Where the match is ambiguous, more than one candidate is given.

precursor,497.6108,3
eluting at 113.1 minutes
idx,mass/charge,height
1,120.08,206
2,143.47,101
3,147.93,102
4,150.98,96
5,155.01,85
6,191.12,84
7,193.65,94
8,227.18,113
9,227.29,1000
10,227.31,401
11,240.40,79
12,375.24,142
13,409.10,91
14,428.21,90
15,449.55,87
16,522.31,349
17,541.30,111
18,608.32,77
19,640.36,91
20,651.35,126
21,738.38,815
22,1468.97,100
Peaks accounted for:
  375.24 y3 +LSR
  522.31 y4 +F
  651.35 y5 +E
  738.38 y6 +S
  227.18 b2 +IL
  541.30 b5 +EAN
  640.36 b6 +V
  428.21 internal LEAN
  120.08 F immonium
Call: ILEANVISEFLSR
Probability correct: 99%
Alternatives: n/a
Theoretical neutral mass: 1489.8140 Da; Precursor mass error: -2.3 ppm; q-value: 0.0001; Observed mass: 1489.811 Da; Residues whose order the peaks leave open: E3-N5, L11-R13

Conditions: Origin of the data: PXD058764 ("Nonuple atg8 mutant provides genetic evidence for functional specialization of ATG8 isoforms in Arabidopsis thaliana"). Source species: Arabidopsis thaliana. Experimental condition: strain: Col-0; material: seedlings, 7-day-old; extract: streptavidin pull-down of biotinylated proteins, on-bead trypsin digest. The protein sample was treated with trypsin for digestion. The instrument was Orbitrap Exploris 480, and the fragmentation method was HCD.